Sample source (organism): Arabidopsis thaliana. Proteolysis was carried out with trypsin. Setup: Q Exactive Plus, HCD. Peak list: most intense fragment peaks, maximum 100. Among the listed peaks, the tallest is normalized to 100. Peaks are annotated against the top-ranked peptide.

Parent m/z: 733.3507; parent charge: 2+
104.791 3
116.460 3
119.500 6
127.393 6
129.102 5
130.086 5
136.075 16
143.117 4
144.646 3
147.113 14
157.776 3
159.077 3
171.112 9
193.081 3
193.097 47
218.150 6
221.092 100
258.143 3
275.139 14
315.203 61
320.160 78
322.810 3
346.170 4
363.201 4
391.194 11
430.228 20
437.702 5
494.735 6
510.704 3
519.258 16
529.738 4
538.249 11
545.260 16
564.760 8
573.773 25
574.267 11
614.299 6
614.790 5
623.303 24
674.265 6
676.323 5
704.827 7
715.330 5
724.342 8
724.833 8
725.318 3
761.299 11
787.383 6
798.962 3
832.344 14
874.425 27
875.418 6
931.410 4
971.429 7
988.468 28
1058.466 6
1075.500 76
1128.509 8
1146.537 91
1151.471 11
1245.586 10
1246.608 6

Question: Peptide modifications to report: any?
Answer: Yes. Reportable: a diglycine remnant of ubiquitin on K8.

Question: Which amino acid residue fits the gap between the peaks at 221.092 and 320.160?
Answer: The observed gap, 99.068, agrees with the residue mass of valine (V), 99.068.

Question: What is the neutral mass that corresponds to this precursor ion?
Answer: The calculation (m/z − 1.00728) × 2 returns 1464.687 Da.

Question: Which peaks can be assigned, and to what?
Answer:
ion	m/z
y_1	147.113
y_2	218.150
y_3	315.203
y_4	430.228
y_5	545.260
y_6	787.383
y_7	874.425
y_8	988.468
y_8^2	494.735
y_9	1075.500
y_9^2	538.249
y_10	1146.537
y_10^2	573.773
y_11^2	623.303
y_12^2	704.827
b_2	221.092
b_3	320.160
b_4	391.194
y_1-H2O	129.102
y_1-NH3	130.086
y_8-NH3	971.429
y_9-NH3	1058.466
y_9-NH3^2	529.738
y_10-H2O^2	564.760
y_11-H2O^2	614.299
y_11-NH3^2	614.790
b_6-H2O	574.267
a_2	193.097
a_4	363.201
parent-H2O^2	724.342
parent-NH3^2	724.833
int VA-CO	143.117
int AS	159.077
int VA	171.112
int VAS	258.143
immonium Y	136.075

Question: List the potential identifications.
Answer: GYVASNSK(+114.04)DDPAK (99%)

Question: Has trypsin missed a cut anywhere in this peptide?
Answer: It has none.

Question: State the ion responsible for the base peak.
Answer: At m/z 221.092 the ion is b_2, which denotes the first 2 residues (GY), charge 1+.

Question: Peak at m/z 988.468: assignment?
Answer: m/z 988.468 is labelled y_8, which refers to the last 8 residues (NSKDDPAK), charge 1+.